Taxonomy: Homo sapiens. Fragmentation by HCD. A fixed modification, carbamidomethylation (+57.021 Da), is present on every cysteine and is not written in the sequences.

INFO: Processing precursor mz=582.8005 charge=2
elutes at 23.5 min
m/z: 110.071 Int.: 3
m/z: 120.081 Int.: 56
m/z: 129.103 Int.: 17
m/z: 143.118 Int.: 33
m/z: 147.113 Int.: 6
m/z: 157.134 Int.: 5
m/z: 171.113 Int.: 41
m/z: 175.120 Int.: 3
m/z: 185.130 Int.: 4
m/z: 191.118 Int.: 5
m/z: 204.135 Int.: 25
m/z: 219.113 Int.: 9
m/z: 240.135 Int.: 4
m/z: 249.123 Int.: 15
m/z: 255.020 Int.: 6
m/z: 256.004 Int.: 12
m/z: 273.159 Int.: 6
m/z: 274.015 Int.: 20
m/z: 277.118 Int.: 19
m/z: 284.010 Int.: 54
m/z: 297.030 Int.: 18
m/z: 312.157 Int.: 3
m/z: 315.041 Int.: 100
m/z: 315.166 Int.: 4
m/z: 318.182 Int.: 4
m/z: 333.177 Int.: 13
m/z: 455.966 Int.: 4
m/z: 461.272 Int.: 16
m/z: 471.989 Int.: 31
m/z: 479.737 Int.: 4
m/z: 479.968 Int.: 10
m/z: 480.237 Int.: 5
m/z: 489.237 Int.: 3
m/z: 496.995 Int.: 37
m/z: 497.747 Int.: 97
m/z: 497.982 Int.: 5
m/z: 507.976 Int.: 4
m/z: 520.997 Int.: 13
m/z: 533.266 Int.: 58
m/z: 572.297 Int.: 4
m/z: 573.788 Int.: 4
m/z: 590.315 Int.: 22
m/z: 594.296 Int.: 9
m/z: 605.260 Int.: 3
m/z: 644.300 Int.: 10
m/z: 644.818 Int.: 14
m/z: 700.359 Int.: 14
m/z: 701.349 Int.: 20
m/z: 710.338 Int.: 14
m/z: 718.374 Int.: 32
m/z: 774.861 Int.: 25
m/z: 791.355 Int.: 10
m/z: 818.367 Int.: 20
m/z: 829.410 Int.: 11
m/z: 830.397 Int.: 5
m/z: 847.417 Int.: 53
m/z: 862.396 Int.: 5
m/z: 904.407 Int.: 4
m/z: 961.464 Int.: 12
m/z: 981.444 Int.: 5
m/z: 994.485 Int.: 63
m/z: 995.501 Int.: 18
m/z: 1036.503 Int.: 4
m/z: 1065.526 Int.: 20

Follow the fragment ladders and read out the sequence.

Neutral precursor mass: 1163.586 Da, from m/z 582.8005 at charge 2+.

y ladder, starting at 19.018 for water plus a proton, read from the C-terminus:
y1 147.113: +128.095 = K
y2 204.135: +57.022 = G
y3 333.177: +129.042 = E
y4 461.272: +128.095 = K
y5 590.315: +129.043 = E
y6 718.374: +128.059 = Q
y7 847.417: +129.043 = E
y8 994.485: +147.068 = F
y9 1065.526: +71.041 = A
End of the y ladder to MH+: 99.07 = V

b ions: N-terminus first, starting mass one proton (1.007):
b2 171.113: +170.106 = a gap (could be A + V, or G + L/I, in either order)
b3 318.182: +147.069 = F
b 961.464: +643.282 = a gap that this step does not resolve
Delta mass, final b ion to full peptide (MH+ minus water): 185.12 = a gap (could be G + K, in either order)

The matched sequence, VAFEQEKEGK, has a theoretical mass of 1163.582 Da.

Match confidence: 99%
Fragment matches: {"147.113": "y1 +K", "204.135": "y2 +G", "333.177": "y3 +E", "461.272": "y4 +K", "590.315": "y5 +E", "718.374": "y6 +Q", "847.417": "y7 +E", "994.485": "y8 +F", "497.747": "y8²⁺", "1065.526": "y9 +A", "533.266": "y9²⁺", "171.113": "b2 +VA", "318.182": "b3 +F", "961.464": "b8", "129.103": "y1-H2O", "315.166": "y3-H2O", "700.359": "y6-H2O", "701.349": "y6-NH3", "829.410": "y7-H2O", "830.397": "y7-NH3", "489.237": "y8-NH3²⁺", "143.118": "a2", "191.118": "AF-CO internal", "219.113": "AF internal", "249.123": "FE-CO internal", "277.118": "FE internal", "120.081": "imm(F)"}